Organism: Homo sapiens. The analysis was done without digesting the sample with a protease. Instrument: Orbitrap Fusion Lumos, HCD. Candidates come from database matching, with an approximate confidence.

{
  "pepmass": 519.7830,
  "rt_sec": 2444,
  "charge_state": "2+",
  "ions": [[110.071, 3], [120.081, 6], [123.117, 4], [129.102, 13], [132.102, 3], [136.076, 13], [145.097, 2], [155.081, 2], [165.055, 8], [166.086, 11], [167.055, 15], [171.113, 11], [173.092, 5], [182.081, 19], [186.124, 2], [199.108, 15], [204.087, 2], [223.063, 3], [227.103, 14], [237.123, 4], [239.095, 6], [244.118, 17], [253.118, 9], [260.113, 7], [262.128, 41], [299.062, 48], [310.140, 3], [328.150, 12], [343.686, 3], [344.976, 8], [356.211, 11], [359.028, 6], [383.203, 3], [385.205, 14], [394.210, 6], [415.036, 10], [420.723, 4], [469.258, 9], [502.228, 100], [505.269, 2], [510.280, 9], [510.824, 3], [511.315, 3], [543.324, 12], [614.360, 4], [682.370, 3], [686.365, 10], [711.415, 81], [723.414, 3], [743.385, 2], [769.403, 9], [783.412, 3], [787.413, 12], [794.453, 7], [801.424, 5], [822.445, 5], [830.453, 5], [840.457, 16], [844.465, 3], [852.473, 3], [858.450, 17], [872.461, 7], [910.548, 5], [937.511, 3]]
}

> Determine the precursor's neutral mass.
1037.551 Da; that is (m/z − 1.00728) times 2.

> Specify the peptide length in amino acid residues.
It contains 10 residues.

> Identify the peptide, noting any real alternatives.
TPEPAPRASL - firm

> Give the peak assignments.
* 132.102 = y1
* 171.113 = a2
* 199.108 = b2
* 310.140 = b3-H2O
* 328.150 = b3
* 356.211 = y7^2
* 469.258 = y9^2
* 543.324 = y5
* 614.360 = y6
* 711.415 = y7
* 822.445 = y8-H2O
* 840.457 = y8
* 937.511 = y9

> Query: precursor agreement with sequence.
By calculation the m/z is 519.7826, which means an error of +0.9 ppm.

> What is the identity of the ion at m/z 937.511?
m/z 937.511, ion y9, the last 9 residues (PEPAPRASL), charge 1+.

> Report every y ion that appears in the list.
y1, y5, y6, y7, y8 and y9.

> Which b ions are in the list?
b2 and b3.